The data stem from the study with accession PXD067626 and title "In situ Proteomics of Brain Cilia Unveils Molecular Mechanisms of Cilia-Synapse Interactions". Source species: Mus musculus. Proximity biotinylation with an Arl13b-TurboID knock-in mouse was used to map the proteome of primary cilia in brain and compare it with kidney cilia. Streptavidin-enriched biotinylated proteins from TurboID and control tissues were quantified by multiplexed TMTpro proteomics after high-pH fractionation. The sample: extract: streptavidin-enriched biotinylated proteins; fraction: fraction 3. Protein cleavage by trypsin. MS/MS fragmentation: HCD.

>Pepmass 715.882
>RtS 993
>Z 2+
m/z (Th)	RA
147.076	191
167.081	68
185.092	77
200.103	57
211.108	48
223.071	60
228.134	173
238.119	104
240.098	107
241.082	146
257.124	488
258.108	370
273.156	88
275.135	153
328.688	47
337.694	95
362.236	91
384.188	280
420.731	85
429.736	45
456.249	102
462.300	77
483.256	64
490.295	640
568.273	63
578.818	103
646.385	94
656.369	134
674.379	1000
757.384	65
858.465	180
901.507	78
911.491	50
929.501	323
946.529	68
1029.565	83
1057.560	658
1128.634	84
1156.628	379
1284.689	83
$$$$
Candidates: {"[TMTpro]-GQPSPSAQVQQ": "99%"}
Modifications: a TMTpro tag on the N-terminus; Neutral mass: 1429.749 Da; Order not fixed by the main ion series: P3-S4, P5-S6
Marked peaks: y1 (147.076); internal-PS-H2O (167.081); internal-PS (185.092); internal-AQ (200.103); internal-QV (228.134); y2-H2O (257.124); y2-NH3 (258.108); y2 (275.135); b1 (362.236); internal-PSAQ (384.188); a2 (462.300); internal-PSAQV (483.256); b2 (490.295); internal-PSPSAQ (568.273); a4 (646.385); b4-H2O (656.369); b4 (674.379); y7 (757.384); b6 (858.465); a7 (901.507); b7-H2O (911.491); b7 (929.501); a8 (1029.565); b8 (1057.560); a9 (1128.634); b9 (1156.628); b10 (1284.689)